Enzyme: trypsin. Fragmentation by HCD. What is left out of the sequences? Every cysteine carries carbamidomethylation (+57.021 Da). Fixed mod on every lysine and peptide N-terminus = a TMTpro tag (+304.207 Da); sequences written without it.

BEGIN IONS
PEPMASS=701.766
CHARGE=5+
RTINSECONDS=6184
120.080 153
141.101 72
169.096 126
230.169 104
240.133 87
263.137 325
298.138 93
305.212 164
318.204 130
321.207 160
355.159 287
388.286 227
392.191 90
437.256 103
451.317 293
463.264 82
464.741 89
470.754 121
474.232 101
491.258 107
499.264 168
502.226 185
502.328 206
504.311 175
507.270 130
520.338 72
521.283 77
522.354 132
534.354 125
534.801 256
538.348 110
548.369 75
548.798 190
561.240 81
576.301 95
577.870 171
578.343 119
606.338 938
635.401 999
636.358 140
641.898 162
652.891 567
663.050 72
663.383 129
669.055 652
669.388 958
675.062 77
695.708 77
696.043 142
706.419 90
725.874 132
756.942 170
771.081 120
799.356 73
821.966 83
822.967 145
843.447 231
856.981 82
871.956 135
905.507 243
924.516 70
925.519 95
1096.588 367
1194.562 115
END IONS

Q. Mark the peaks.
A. 451.317: y1 +K, 538.348: y2 +S, 635.401: y3 +P, 318.204: y3 2+, 534.354: y4 2+ +K, 577.870: y5 2+ +S, 641.898: y6 2+ +Q, 706.419: y7 2+ +E, 756.942: y8 2+ +T, 856.981: y10 2+ +AE, 905.507: y11 2+ +P, 771.081: y16 3+, 507.270: b2 +DS, 606.338: b3 +V, 1194.562: b9, 520.338: y2-H2O, 843.447: b6-H3PO4, 1096.588: b9-H3PO4, 578.343: a3, 240.133: internal PAA, 298.138: internal PAE, 355.159: internal PAAD, 502.226: internal PAADF, 120.080: immonium F, 305.212: cleaved tag

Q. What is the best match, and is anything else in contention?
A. DSVPAS[+79.9663]PGVPAADFPAETEQSKPSK [near certain, 99%]